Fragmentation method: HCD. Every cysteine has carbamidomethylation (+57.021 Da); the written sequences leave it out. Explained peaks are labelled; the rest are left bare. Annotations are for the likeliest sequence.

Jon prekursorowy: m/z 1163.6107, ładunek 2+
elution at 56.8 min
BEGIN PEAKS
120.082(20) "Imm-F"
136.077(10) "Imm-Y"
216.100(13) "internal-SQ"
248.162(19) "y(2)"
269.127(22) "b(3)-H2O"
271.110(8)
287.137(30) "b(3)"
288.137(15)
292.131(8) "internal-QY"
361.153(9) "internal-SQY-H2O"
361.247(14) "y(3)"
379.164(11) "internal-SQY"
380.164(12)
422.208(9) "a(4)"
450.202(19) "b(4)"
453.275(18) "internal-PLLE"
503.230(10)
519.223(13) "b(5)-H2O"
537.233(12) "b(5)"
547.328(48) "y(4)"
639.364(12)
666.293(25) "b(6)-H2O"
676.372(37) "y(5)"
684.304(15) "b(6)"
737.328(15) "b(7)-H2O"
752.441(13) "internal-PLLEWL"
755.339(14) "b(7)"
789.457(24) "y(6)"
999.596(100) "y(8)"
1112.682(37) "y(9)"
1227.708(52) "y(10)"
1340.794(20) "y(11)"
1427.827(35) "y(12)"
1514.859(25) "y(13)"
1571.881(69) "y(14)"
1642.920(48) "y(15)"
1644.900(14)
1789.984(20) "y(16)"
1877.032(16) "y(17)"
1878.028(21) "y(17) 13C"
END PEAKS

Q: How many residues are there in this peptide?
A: It has 21 residues.

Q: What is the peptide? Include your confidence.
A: ASQYSFAGSSIDLPLLEWLTK
Confidence: 99%